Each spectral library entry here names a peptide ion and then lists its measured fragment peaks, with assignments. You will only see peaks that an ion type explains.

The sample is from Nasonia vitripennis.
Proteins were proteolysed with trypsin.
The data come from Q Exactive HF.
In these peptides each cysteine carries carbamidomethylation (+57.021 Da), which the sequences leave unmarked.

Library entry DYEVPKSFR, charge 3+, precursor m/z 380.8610
{84.045, 63} <imm(E-H2O)> | {84.081, 191} <imm(K-NH3)> | {88.040, 148} <a1+> | {102.055, 61} <imm(E)> | {120.081, 322} <imm(F)> | {136.075, 359} <imm(Y)> | {175.119, 170} <y1+> | {251.102, 855} <a2+> |
{279.096, 53} <b2+> | {317.686, 1000} <y5++> | {367.221, 187} <y6++> | {409.219, 277} <y3+> | {422.737, 179} <y7-H2O++> | {431.741, 135} <y7++> | {537.312, 149} <y4+> | {634.366, 610} <y5+>
Match confidence: 99%

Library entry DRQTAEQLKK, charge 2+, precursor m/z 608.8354
{84.081, 181} <imm(K-NH3)> | {86.097, 58} <imm(L/I)> | {129.102, 1000} <y1-H2O+> | {130.086, 79} <y1-NH3+> | {147.113, 195} <y1+> | {275.207, 60} <y2+> | {551.325, 62} <y9++> | {599.832, 90} <p-H2O++> |
{600.327, 178} <p-NH3++> | {701.321, 72} <b6+> | {829.386, 177} <b7+> | {914.468, 73} <a8+> | {942.460, 281} <b8+> | {1070.574, 56} <b9+>
Match confidence: 99%